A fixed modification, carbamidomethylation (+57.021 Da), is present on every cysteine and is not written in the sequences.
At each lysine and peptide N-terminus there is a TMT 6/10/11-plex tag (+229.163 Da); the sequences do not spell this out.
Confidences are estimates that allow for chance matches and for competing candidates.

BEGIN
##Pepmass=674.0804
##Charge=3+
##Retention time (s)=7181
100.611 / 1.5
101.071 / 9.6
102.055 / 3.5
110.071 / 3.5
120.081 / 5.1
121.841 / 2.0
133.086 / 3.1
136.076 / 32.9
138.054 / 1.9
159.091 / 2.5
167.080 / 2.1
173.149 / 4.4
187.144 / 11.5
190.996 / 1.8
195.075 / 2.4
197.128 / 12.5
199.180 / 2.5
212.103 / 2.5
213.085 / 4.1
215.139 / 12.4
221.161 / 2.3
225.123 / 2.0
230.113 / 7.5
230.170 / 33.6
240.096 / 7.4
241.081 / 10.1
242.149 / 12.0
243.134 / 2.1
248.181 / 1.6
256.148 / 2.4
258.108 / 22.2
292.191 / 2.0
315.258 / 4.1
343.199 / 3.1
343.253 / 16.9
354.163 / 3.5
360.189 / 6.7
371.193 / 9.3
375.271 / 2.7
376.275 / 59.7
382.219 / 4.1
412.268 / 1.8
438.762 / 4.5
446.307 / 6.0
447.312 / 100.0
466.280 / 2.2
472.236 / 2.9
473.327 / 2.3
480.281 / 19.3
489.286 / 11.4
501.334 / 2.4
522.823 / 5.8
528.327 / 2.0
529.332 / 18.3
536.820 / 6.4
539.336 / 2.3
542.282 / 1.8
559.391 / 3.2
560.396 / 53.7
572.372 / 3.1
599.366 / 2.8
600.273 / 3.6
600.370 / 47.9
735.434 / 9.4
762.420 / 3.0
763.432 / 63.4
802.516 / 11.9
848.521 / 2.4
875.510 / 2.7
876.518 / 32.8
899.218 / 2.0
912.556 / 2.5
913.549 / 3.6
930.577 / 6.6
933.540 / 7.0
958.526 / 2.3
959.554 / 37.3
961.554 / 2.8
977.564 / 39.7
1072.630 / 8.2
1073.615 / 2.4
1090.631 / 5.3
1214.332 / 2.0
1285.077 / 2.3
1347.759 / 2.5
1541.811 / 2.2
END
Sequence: LWAYLTIQELLAK
P(correct): 99%
Monoisotopic mass: 2019.2174 Da
Precursor mass error: +1.0 ppm
Explained intensity: 79%
Protein match: Inter-alpha-trypsin inhibitor heavy chain H1 (ITIH1, Q0VCM5)
Species: Bos taurus
Neutral mass: 2019.219 Da
Interpreted peaks: y1 (376.275), y2 (447.312), y3 (560.396), y5 (802.516), y6 (930.577), b1 (343.253), b2 (529.332), b3 (600.370), b4 (763.432), b5 (876.518), b6 (977.564), b9 (1347.759), y6-NH3 (913.549), b6-H2O (959.554), b7-H2O (1072.630), a1 (315.258), a2 (501.334), a3 (572.372), a4 (735.434), a5 (848.521), int(LT-CO) (187.144), int(LT-H2O) (197.128), int(LT) (215.139), int(EL-H2O) (225.123), int(QE-CO) (230.113), int(QE-H2O) (240.096), int(IQ) (242.149), int(EL) (243.134), int(QE) (258.108), int(TIQ) (343.199), int(IQE) (371.193), int(TIQE) (472.236), imm. Q (101.071), imm. E (102.055), imm. Y (136.076), imm. W (159.091), tag ion (230.170)

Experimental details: The specimen is from Bos taurus. Sample conditions: strain: Holstein; material: blood plasma. Proteins were digested with trypsin. MS used: Q Exactive Plus.